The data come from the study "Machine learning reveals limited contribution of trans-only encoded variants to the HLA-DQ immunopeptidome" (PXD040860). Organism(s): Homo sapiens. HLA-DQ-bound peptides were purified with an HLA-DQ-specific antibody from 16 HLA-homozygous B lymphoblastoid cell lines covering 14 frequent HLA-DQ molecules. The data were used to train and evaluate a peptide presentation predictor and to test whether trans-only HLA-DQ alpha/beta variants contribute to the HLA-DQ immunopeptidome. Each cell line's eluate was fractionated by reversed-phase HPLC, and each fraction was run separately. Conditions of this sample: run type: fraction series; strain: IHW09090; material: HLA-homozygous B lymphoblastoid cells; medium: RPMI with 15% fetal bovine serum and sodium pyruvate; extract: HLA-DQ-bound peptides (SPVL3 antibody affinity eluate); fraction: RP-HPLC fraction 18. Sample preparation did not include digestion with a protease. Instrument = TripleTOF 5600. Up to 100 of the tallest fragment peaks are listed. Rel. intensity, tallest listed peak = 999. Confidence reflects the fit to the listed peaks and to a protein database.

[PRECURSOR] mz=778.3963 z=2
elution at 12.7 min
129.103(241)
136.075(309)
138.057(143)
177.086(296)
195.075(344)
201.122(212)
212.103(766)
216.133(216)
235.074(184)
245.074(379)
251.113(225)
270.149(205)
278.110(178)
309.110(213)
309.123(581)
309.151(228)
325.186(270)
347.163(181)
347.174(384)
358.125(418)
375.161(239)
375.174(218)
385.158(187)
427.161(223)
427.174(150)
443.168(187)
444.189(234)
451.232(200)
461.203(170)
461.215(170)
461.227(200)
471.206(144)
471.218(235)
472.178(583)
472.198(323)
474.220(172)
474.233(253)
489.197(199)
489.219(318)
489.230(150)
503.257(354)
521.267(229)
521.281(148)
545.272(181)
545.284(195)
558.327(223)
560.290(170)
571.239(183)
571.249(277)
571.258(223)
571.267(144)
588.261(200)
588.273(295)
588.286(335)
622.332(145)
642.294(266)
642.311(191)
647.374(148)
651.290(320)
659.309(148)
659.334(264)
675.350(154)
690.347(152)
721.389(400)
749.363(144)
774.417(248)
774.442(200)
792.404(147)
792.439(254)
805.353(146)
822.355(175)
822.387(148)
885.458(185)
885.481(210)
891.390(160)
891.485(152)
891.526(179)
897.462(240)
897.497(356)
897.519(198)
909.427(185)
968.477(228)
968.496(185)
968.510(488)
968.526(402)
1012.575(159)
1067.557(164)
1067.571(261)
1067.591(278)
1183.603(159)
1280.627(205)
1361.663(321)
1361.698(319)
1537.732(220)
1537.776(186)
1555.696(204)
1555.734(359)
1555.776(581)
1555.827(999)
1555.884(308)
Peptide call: NPGGYVAYSKAATVTG (99%)
Modified residues: none
Explained intensity: 32%
Source protein: Transferrin receptor protein 1 (TFRC, P02786)
Residues: 215-230
Neutral mass: 1554.778 Da
Residues the ladder does not order: N1-P2, G3-Y5, K10-T13, T15-G16
Ion assignments:
136.075,immonium Y
177.086,y2+
195.075,b2-NH3+
212.103,b2+
251.113,b3-H2O+
309.123,b4-NH3+
461.215,a5+
471.206,b5-H2O+
472.178,b5-NH3+
474.233,internal-PGGYV
489.219,b5+
545.272,internal-PGGYVA
571.249,b6-NH3+
588.273,b6+
642.294,b7-NH3+
647.374,y7+
659.309,b7+
690.347,b14++
805.353,b8-NH3+
822.387,b8+
891.390,b9-H2O+
897.462,y9+
909.427,b9+
968.510,y10+
1067.571,y11+
1280.627,b13+
1361.698,b14-H2O+
1555.776,p+